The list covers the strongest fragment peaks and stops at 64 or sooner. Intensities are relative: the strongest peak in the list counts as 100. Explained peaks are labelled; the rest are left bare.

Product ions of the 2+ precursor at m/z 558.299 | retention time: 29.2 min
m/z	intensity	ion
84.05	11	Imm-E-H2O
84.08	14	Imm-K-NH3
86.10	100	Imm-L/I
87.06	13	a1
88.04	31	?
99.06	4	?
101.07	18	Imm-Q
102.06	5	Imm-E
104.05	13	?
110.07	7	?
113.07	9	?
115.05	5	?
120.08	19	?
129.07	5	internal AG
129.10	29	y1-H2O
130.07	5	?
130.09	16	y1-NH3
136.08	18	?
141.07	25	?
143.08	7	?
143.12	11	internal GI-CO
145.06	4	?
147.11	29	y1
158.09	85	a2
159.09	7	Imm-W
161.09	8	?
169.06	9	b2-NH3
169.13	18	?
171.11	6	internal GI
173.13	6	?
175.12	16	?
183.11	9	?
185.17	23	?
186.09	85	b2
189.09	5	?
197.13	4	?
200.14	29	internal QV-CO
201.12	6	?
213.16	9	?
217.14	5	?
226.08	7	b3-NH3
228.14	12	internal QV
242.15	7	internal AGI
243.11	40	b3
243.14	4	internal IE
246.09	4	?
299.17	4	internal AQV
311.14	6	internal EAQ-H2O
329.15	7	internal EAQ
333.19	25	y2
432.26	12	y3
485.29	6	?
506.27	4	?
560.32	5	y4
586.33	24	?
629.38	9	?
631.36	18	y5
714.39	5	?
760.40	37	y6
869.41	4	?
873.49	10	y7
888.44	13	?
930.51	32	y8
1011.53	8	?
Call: NAGIEAQVWK (firm, 99%)
Theoretical neutral mass: 1114.5771 Da | Matched intensity: 67% | Residues the ladder does not order: N1-A2

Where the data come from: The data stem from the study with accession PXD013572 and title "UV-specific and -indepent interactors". Sample from Homo sapiens. Experimental condition: strain: U2OS Flp-In/T-REx; material: cells, chromatin-enriched fraction; treatment: UV-C irradiation; dose: 20 J/m2; time: 1 h after UV; medium: DMEM with 10% fetal bovine serum. Enzyme: trypsin. Instrument: Q Exactive; fragmentation: HCD.